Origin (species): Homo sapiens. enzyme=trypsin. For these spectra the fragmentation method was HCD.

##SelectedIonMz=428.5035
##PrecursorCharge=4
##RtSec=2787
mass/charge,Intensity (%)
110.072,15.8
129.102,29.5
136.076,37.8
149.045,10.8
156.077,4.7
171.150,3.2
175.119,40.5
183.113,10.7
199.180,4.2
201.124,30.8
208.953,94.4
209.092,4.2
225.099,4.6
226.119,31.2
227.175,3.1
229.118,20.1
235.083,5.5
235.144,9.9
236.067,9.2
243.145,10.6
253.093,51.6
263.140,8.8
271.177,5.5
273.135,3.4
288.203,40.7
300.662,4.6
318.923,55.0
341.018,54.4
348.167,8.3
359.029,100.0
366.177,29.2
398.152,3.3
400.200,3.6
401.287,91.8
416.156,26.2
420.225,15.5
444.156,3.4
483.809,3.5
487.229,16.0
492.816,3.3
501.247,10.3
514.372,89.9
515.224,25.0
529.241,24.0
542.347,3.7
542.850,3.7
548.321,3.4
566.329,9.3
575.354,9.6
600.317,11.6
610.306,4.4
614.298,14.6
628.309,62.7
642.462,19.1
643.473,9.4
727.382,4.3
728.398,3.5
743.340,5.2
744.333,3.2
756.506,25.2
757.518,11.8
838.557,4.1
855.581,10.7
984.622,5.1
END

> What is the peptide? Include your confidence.
IDHYVVEVNKLIIR
Confidence: near certain, 99%
Also possible: n/a

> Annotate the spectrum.
401.29	y3
514.37	y4
628.31	b5
253.09	internal-DH
288.20	y2
175.12	y1
136.08	imm(Y)
201.12	a2
366.18	b3
416.16	internal-DHY
756.51	y6
515.22	internal-DHYV
529.24	b4
229.12	b2
642.46	y5
110.07	imm(H)
600.32	a5
855.58	y7
243.15	internal-NK
501.25	a4
235.14	internal-YV-CO
263.14	internal-YV
348.17	b3-H2O
271.18	y2-NH3
984.62	y8
225.10	internal-DH-CO
727.38	b6
199.18	internal-LI-CO
838.56	y7-NH3
542.85	y9^2 M+1
542.35	y9^2
400.20	internal-HYV
483.81	y8-H2O^2
492.82	y8^2
227.18	internal-LI

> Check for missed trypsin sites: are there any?
The missed-cleavage count is 1, with no cut after K10.

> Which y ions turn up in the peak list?
y1, y2, y3, y4, y5, y6, y7, y8 and y9.

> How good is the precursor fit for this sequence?
The error is +1.2 ppm relative to the theoretical m/z of 428.5030.

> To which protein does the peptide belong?
Rabenosyn-5 (RBSN, Q9H1K0), residues 114 to 127.